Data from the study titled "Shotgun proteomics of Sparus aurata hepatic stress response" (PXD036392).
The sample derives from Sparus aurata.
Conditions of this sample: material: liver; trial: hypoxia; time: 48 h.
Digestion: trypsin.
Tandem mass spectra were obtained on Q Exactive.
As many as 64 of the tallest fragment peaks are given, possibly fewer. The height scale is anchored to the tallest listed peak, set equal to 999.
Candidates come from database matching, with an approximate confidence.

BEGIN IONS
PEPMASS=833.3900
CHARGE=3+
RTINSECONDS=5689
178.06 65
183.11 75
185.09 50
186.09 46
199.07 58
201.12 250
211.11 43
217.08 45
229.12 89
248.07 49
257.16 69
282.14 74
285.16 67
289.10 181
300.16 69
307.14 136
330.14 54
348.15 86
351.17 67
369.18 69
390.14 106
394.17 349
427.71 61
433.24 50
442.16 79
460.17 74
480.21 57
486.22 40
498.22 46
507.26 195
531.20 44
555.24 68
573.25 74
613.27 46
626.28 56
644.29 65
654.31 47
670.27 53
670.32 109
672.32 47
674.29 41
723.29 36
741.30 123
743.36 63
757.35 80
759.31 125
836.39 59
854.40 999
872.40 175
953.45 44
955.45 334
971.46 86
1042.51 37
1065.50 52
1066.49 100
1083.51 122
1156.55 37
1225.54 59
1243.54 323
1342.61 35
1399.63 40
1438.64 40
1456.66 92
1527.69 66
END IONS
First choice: EVASEGDALVAGGVC[Carbamidomethyl]QTPSYLSC[Carbamidomethyl]K [99%]
Elemental formula: C104H168N28O39S2
Matched intensity: 85%
Bond coverage: 18 of 23
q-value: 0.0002
Measured neutral mass: 2497.148 Da
Residues the ladder does not order: E1-V2, S4-G6, D7-A8, C23-K24
Peak annotations:
| m/z | ion |
|---|---|
| 185.09 | PS internal |
| 186.09 | AGG internal |
| 199.07 | SE-H2O internal |
| 201.12 | a2 |
| 211.11 | b2-H2O |
| 217.08 | SE internal |
| 229.12 | b2 |
| 248.07 | SC[Carbamidomethyl] internal |
| 282.14 | b3-H2O |
| 285.16 | VAGG internal |
| 289.10 | C[Carbamidomethyl]Q internal |
| 300.16 | b3 |
| 307.14 | y2 |
| 330.14 | PSY-H2O internal |
| 348.15 | PSY internal |
| 369.18 | b4-H2O |
| 390.14 | C[Carbamidomethyl]QT internal |
| 394.17 | y3 |
| 427.71 | y7++ |
| 498.22 | b5-H2O |
| 507.26 | y4 |
| 555.24 | b6-H2O |
| 573.25 | b6 |
| 613.27 | y10-H2O++ |
| 670.27 | b7-H2O |
| 670.32 | y5 |
| 741.30 | b8-H2O |
| 757.35 | y6 |
| 759.31 | b8 |
| 836.39 | y7-H2O |
| 854.40 | y7 |
| 872.40 | b9 |
| 953.45 | b10-H2O |
| 955.45 | y8 |
| 971.46 | b10 |
| 1042.51 | b11 |
| 1065.50 | y9-H2O |
| 1066.49 | y9-NH3 |
| 1083.51 | y9 |
| 1156.55 | b13 |
| 1225.54 | y10-H2O |
| 1243.54 | y10 |
| 1342.61 | y11 |
| 1399.63 | y12 |
| 1438.64 | y13-H2O |
| 1456.66 | y13 |
| 1527.69 | y14 |